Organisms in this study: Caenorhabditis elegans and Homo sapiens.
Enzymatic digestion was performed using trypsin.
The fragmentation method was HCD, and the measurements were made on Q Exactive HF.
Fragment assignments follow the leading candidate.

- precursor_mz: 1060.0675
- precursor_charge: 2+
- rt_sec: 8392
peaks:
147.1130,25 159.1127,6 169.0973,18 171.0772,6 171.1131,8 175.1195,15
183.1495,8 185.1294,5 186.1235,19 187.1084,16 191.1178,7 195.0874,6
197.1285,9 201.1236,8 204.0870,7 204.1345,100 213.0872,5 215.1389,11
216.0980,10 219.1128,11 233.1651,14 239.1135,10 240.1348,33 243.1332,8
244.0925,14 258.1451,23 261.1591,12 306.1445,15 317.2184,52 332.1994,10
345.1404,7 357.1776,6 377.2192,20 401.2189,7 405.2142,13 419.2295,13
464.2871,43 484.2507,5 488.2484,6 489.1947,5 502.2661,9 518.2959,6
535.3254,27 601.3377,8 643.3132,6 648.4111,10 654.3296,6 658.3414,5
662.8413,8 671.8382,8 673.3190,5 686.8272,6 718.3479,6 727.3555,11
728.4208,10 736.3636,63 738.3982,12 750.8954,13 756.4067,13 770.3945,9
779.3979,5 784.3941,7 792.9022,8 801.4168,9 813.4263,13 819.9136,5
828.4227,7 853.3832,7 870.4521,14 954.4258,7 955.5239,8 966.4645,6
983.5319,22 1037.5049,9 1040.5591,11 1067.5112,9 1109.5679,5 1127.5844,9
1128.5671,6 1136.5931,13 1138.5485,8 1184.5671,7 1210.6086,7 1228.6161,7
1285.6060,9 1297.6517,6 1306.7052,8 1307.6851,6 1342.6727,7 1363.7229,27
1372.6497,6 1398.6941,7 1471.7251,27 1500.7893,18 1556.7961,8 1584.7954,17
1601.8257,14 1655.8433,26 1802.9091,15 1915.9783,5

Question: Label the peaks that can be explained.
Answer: 147.1130 -> y1 +K | 204.1345 -> y2 +G | 317.2184 -> y3 +I | 464.2871 -> y4 +F | 535.3254 -> y5 +A | 648.4111 -> y6 +L | 1136.5931 -> y11 | 1306.7052 -> y13 +GL | 1363.7229 -> y14 +G | 1500.7893 -> y15 +H | 750.8954 -> y15^2 | 1601.8257 -> y16 +T | 801.4168 -> y16^2 | 187.1084 -> b2 +VS | 258.1451 -> b3 +A | 405.2142 -> b4 +F | 518.2959 -> b5 +L | 756.4067 -> b7 +TH | 813.4263 -> b8 +G | 870.4521 -> b9 +G | 983.5319 -> b10 +L | 1040.5591 -> b11 +G | 1127.5844 -> b12 +S | 1228.6161 -> b13 +T | 1342.6727 -> b14 +N | 671.8382 -> b14^2 | 1471.7251 -> b15 +E | 736.3636 -> b15^2 | 1584.7954 -> b16 +L | 792.9022 -> b16^2 | 1655.8433 -> b17 +A | 828.4227 -> b17^2 | 1802.9091 -> b18 +F | 1915.9783 -> b19 +I | 186.1235 -> y2-H2O | 169.0973 -> b2-H2O | 240.1348 -> b3-H2O | 601.3377 -> b6-H2O | 738.3982 -> b7-H2O | 1109.5679 -> b12-H2O | 1210.6086 -> b13-H2O | 662.8413 -> b14-H2O^2 | 727.3555 -> b15-H2O^2 | 784.3941 -> b16-NH3^2 | 819.9136 -> b17-NH3^2 | 159.1127 -> a2 | 377.2192 -> a4 | 171.1131 -> GL internal | 185.1294 -> LA internal | 191.1178 -> AF-CO internal | 195.0874 -> HG internal | 197.1285 -> LT-H2O internal | 215.1389 -> LT internal | 216.0980 -> TN internal | 219.1128 -> AF internal | 233.1651 -> FL-CO internal | 239.1135 -> TH internal | 243.1332 -> EL internal | 244.0925 -> NE internal | 261.1591 -> FL internal | 306.1445 -> SAF internal | 332.1994 -> AFL internal | 345.1404 -> TNE internal | 357.1776 -> NEL internal | 419.2295 -> SAFL internal

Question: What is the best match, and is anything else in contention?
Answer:
#1 VSAFLTHGGLGSTNELAFIGK (confidence 99%)

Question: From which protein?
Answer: glucuronosyltransferase (ugt-31, Q86S61, Caenorhabditis elegans), residues 368 to 388.